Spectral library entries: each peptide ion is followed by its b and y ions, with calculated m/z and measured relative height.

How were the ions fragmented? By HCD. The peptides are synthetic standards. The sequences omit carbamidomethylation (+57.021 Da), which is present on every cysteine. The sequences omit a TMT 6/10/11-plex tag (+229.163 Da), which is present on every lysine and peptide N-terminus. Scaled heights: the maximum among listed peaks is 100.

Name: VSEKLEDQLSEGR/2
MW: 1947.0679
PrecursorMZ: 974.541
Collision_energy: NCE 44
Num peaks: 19
175.119 62 y1
232.140 100 y2
329.239 69 b1
361.183 12 y3
416.271 38 b2
448.215 21 y4
545.313 49 b3
561.299 15 y5
572.853 6 b6²⁺
630.366 28 b7²⁺
689.358 75 y6
694.395 5 b8²⁺
804.385 15 y7
902.571 10 b4
933.427 3 y8
1015.655 4 b5
1046.511 5 y9
1259.725 7 b7
1619.844 2 y12

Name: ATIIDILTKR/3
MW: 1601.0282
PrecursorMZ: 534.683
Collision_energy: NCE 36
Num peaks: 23
175.119 11 y1
301.207 6 b1
317.216 1 y3²⁺
373.758 2 y4²⁺
402.255 8 b2
430.300 100 y5²⁺
487.813 2 y6²⁺
515.339 17 b3
532.377 1 y2
544.355 2 y7²⁺
600.898 2 y8²⁺
628.423 7 b4
633.424 3 y3
651.421 8 y9²⁺
714.466 9 b9²⁺
743.450 73 b5
746.509 4 y4
856.534 9 b6
859.593 2 y5
969.618 2 b7
974.620 5 y6
1070.666 2 b8
1087.704 5 y7

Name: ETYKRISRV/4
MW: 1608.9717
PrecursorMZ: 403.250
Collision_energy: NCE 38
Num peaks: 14
118.086 5 y1
274.187 4 y2
315.706 3 y5²⁺
329.892 2 y6³⁺
359.213 63 b1
361.219 51 y3
379.566 23 b5³⁺
384.247 6 y7³⁺
417.929 22 y8³⁺
460.260 100 b2
474.303 43 y4
490.794 40 b4²⁺
568.845 11 b5²⁺
623.324 9 b3

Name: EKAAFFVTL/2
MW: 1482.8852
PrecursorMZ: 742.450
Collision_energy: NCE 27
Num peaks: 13
233.150 10 y2
332.218 1 y3
359.213 1 b1
429.776 3 b4²⁺
503.310 12 b5²⁺
563.347 1 y8²⁺
576.845 43 b6²⁺
626.379 100 b7²⁺
676.903 62 b8²⁺
858.545 2 b4
1005.613 3 b5
1152.682 4 b6
1251.750 4 b7

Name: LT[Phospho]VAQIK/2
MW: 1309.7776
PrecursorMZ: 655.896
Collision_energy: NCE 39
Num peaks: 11
343.254 76 b1
376.276 100 y1
489.360 47 y2
524.268 10 b2
617.418 36 y3
623.337 3 b3
688.456 66 y4
694.374 6 b4
787.524 46 y5
822.432 4 b5
935.516 2 b6

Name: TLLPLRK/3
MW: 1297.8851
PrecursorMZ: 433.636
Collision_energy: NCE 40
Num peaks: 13
266.692 2 y2²⁺
331.218 55 b1
371.760 11 y4²⁺
376.276 45 y1
428.303 5 y5²⁺
444.302 100 b2
462.316 4 b6²⁺
484.845 7 y6²⁺
557.386 77 b3
654.439 4 b4
742.514 14 y4
767.523 7 b5
855.598 3 y5

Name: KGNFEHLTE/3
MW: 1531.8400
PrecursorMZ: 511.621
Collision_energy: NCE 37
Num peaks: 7
148.060 6 y1
249.108 10 y2
379.750 8 b3²⁺
453.284 14 b4²⁺
517.805 100 b5²⁺
586.335 30 b6²⁺
1034.604 6 b5

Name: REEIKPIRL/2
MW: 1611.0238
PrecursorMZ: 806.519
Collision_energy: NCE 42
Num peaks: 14
288.203 25 y2
386.271 100 b1
515.314 31 b2
557.853 41 b5²⁺
606.379 8 b6²⁺
644.357 80 b3
662.921 61 b7²⁺
740.972 64 b8²⁺
757.441 29 b4
855.598 42 y5
968.682 53 y6
1097.724 44 y7
1114.698 19 b5
1226.767 44 y8

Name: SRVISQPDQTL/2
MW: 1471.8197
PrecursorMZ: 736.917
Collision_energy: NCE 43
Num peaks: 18
132.102 13 y1
233.150 13 y2
317.202 3 b1
386.748 12 b5²⁺
450.777 31 b6²⁺
473.303 13 b2
499.303 9 b7²⁺
556.817 100 b8²⁺
572.372 5 b3
573.288 3 y5
620.846 10 b9²⁺
671.370 2 b10²⁺
685.456 4 b4
772.488 13 b5
900.546 17 b6
1112.626 17 b8
1156.632 1 y10
1240.685 1 b9

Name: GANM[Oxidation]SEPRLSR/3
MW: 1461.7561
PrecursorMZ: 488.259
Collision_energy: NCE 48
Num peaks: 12
175.119 28 y1
262.151 10 y2
266.172 3 y4²⁺
287.192 13 b1
314.698 100 y5²⁺
358.229 31 b2
375.235 20 y3
379.219 9 y6²⁺
422.735 7 y7²⁺
472.272 51 b3
619.307 1 b4
628.389 3 y5